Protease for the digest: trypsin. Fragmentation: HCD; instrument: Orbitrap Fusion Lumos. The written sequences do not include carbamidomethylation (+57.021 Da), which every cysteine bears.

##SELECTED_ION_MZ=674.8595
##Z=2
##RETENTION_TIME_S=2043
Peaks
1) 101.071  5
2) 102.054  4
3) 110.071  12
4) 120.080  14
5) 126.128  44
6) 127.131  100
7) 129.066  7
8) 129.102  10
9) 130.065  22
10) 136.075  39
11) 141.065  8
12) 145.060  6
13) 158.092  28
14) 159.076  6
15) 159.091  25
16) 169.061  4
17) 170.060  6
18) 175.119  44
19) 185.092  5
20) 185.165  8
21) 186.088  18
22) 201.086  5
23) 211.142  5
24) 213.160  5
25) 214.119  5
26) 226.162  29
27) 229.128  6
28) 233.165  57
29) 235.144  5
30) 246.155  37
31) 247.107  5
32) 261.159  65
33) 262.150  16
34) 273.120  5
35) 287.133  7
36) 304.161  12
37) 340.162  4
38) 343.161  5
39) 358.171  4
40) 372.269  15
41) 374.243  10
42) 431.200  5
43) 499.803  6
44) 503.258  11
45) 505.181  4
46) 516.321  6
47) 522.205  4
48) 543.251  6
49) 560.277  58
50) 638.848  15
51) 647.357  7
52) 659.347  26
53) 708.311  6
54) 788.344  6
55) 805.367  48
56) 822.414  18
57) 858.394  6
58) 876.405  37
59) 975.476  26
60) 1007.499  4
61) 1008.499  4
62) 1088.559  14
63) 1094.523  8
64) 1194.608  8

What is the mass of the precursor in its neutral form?
Using (m/z − 1.00728) × 2, the mass is 1347.704 Da.

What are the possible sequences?
IFLVAPSSTEER, probability 99%

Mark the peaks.
y1 = 175.12, y2 = 304.16, y6 = 708.31, y7 = 805.37, y8 = 876.41, y9 = 975.48, y10 = 1088.56, b2 = 261.16, b3 = 374.24, y1-NH3 = 158.09, y2-NH3 = 287.13, y7-NH3 = 788.34, y8-H2O = 858.39, a2 = 233.17, internal APSS = 343.16, imm E = 102.05, imm F = 120.08

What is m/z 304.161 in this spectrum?
Ion y2 is the peak at m/z 304.161: the last 2 residues (ER), charge 1+.